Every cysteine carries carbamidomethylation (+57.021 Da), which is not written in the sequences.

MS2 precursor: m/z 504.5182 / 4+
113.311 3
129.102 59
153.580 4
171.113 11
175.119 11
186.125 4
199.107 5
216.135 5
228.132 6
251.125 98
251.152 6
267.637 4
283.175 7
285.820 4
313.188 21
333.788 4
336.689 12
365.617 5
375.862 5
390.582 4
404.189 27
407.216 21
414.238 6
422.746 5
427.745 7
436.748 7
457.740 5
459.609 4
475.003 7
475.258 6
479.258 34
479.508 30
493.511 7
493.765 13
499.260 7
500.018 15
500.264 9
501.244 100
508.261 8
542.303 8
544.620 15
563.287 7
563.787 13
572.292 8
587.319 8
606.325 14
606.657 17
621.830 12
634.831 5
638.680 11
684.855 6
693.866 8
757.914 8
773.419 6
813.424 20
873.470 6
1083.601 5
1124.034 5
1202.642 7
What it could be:
- TPGKSSSKVQTTPSKPGGDR - 99%
Mods: none
Formula: C83H143N27O31
Calculated monoisotopic mass: 2014.0443 Da
Precursor error: -0.3 ppm
Cleavages seen: 13 of 19
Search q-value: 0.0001
Taxon: Homo sapiens
Neutral mass: 2014.044 Da
Order not shown by the fragments: S5-K8, P13-S14, G17-D19
Peaks accounted for: y1 at 175.119, y4 at 404.189, y5 at 501.244, y5^2 at 251.125, y8 at 813.424, y8^2 at 407.216, y9^2 at 457.740, y10^2 at 508.261, y11^2 at 572.292, y12^2 at 621.830, y16^3 at 544.620, y17^3 at 587.319, y18^3 at 606.325, y19^3 at 638.680, y19^4 at 479.258, b2 at 199.107, b8 at 773.419, b9^2 at 436.748, b12 at 1202.642, b14^2 at 693.866, b15^2 at 757.914, y10-H2O^2 at 499.260, y11-H2O^2 at 563.287, y11-NH3^2 at 563.787, b9-H2O^2 at 427.745, b11-H2O^2 at 542.303, b14-H2O^2 at 684.855, a2 at 171.113, a3 at 228.132, prec-H2O^4 at 500.018, prec-NH3^4 at 500.264, internal GK at 186.125, internal KS at 216.135, internal PGK at 283.175, internal PSK at 313.188, internal TPSK at 414.238, y19^4 M+1 at 479.508, y18^3 M+1 at 606.657

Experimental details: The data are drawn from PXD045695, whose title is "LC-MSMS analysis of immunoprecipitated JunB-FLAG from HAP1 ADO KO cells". The sample analysed here came from Homo sapiens. Flag-Trap immunoprecipitation of JUNB-FLAG, on-bead reduction (DTT), alkylation (chloroacetamide), overnight Arg-C digestion, C18 desalting; nanoLC (Ultimate 3000, EASY-spray) coupled to Orbitrap Eclipse, label-free DDA. The sample: strain: HAP1; material: cells; genotype: ADO knockout, transfected with JUNB-FLAG plasmid; health: chronic myelogenous leukemia derived cell line; treatment: non-targeting control siRNA; dose: 25 nM siRNA; medium: IMDM; extract: JUNB-FLAG immunoprecipitation (Flag-Trap), Arg-C digest. The instrument was Orbitrap Eclipse, and the fragmentation method was HCD.